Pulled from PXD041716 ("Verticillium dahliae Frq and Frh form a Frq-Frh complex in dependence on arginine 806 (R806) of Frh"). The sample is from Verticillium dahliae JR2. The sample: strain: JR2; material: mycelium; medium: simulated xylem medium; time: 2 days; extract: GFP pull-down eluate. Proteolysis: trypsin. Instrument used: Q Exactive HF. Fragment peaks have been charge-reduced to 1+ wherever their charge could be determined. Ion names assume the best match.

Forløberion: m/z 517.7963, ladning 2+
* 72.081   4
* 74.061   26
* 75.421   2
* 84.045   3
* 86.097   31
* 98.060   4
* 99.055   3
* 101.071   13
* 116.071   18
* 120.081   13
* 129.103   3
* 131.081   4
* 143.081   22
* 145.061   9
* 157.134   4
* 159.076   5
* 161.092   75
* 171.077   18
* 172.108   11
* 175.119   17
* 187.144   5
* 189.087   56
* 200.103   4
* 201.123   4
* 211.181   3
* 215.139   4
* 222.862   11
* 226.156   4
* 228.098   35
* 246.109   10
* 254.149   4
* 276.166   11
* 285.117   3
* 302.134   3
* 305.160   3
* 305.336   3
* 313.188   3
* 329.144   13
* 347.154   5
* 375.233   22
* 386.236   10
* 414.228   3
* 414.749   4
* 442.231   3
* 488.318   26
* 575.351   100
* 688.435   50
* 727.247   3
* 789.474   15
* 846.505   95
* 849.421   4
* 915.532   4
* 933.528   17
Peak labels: 175.119 = y1+ +R, 276.166 = y2+ +T, 375.233 = y3+ +V, 488.318 = y4+ +L, 575.351 = y5+ +S, 688.435 = y6+ +L, 789.474 = y7+ +T, 846.505 = y8+ +G, 933.528 = y9+ +S, 189.087 = b2+ +TS, 246.109 = b3+ +G, 347.154 = b4+ +T, 386.236 = y7-H2O++, 414.749 = y8-H2O++, 915.532 = y9-H2O+, 171.077 = b2-H2O+, 228.098 = b3-H2O+, 329.144 = b4-H2O+, 442.231 = b5-H2O+, 74.061 = a1+, 161.092 = a2+, 131.081 = internal GT-CO, 145.061 = internal SG, 159.076 = internal GT, 187.144 = internal TL-CO, 201.123 = internal LS, 215.139 = internal TL, 72.081 = imm V, 86.097 = imm L/I
Ranked matches:
  TSGTLSLVTR - firm, 99%
Modifications: none; Share of listed intensity explained: 82%; Cleavages seen: 9 of 9